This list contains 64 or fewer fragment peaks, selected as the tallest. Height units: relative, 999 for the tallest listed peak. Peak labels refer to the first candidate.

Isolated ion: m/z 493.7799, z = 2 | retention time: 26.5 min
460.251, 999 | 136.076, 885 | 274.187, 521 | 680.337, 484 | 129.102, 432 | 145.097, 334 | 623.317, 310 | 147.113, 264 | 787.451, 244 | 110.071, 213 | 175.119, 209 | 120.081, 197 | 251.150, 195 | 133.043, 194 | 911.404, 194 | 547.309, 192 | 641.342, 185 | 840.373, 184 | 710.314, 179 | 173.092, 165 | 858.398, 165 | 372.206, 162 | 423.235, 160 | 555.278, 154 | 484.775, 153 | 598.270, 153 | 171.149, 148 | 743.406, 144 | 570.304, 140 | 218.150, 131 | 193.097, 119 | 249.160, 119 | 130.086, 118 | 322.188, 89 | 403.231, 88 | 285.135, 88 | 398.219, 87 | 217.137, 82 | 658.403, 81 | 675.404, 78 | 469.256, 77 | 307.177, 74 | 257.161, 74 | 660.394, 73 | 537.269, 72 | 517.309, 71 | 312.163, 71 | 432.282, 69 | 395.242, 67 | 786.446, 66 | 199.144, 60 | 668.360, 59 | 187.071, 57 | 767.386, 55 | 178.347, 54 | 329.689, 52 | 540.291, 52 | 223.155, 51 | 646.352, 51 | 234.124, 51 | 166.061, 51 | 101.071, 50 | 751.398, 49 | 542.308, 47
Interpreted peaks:
147.113	y1 +K
218.150	y2 +A
432.282	y4 +LT
547.309	y5 +D
675.404	y6 +K
555.278	b5
668.360	b6 +L
129.102	y1-H2O
130.086	y1-NH3
329.689	y6-NH3^2+
537.269	b5-H2O
751.398	b7-H2O
484.775	p-H2O^2+
101.071	immonium Q
Suggested sequence: [Gln->pyro-Glu]-QSLKDLTAK
Reliability: 90%
PTMs: cyclisation to pyroglutamate on the N-terminus | Chemical formula: C43H75N11O15 | Calculated monoisotopic mass: 985.5444 Da | Precursor error: +0.8 ppm | Explained intensity: 18% | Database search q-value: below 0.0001 | Neutral mass: 985.545 Da
Apparently also in the isolation window: TALHFAC[Carbamidomethyl]GYGEVR [z=3] - b2 173.092, y1 175.119, y2 274.187, y3 403.231, b4 423.235, y4 460.251, b5 570.304, y5 623.317, b6 641.342, y6 680.337, b8 858.398, y8 911.404

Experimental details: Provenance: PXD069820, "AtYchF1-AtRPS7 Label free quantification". The sample was obtained from Arabidopsis thaliana. The proteins had been digested by trypsin. Which instrument and fragmentation? Orbitrap Fusion Lumos and HCD.